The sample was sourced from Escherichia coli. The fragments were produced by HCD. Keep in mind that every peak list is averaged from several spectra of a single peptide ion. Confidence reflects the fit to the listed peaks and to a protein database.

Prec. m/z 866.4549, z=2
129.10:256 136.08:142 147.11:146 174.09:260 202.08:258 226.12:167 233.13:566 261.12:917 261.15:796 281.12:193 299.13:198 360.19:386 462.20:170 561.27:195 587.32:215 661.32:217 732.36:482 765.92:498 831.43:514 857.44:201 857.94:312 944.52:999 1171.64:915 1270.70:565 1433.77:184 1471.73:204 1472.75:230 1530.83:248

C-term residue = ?
The residue is lysine (K).

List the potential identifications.
NSPYVNILVAREDNK
Confidence: 0.99

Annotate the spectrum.
147.11 [y1 +K]; 261.15 [y2 +N]; 661.32 [y5 +RED]; 732.36 [y6 +A]; 831.43 [y7 +V]; 944.52 [y8 +L]; 1171.64 [y10 +NI]; 1270.70 [y11 +V]; 1433.77 [y12 +Y]; 1530.83 [y13 +P]; 765.92 [y13(2+)]; 202.08 [b2 +NS]; 299.13 [b3 +P]; 462.20 [b4 +Y]; 561.27 [b5 +V]; 1471.73 [b13]; 129.10 [y1-H2O]; 281.12 [b3-H2O]; 174.09 [a2]; 857.44 [precursor-H2O(2+)]; 857.94 [precursor-NH3(2+)]; 233.13 [internal PY-CO]; 261.12 [internal PY]; 360.19 [internal PYV]; 587.32 [internal PYVNI]; 136.08 [immonium Y]; 1472.75 [b13 M+1]

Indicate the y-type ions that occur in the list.
y1, y2, y5, y6, y7, y8, y10, y11, y12 and y13.